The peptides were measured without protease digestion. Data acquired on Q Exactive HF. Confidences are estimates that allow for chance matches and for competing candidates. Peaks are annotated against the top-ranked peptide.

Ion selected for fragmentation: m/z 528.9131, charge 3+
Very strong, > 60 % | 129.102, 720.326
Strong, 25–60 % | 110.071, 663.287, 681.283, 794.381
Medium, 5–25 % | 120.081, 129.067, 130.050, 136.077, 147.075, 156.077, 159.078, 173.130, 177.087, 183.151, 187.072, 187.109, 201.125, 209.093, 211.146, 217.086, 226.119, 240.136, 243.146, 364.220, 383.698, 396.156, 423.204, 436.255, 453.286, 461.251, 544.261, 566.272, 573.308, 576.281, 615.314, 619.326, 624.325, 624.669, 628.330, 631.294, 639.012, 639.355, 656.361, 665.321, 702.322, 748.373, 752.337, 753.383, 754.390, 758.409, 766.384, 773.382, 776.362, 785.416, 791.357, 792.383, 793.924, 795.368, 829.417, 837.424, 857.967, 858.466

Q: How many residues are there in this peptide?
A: 16 amino acid residues.

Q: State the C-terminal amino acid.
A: Residue: alanine (A).

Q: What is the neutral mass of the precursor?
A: 1583.717 Da, obtained as 3 × (m/z − 1.00728).

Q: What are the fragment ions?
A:
- y2 +SA, 177.087
- y5 +RGA, 461.251
- y6 +D, 576.281
- y7 +S, 663.287
- y8 +G, 720.326
- y9 +A, 791.357
- b3 +EEH, 396.156
- b5 +GI, 566.272
- b6 +D, 681.283
- b7 +L, 794.381
- y2-H2O, 159.078
- y8-H2O, 702.322
- y9-H2O, 773.382
- b7-H2O, 776.362
- a7, 766.384
- internal AG, 129.067
- internal HGID, 423.204
- imm. H, 110.071

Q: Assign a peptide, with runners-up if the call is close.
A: EEHGIDLAGSDRGASA
Assignment confidence: 99%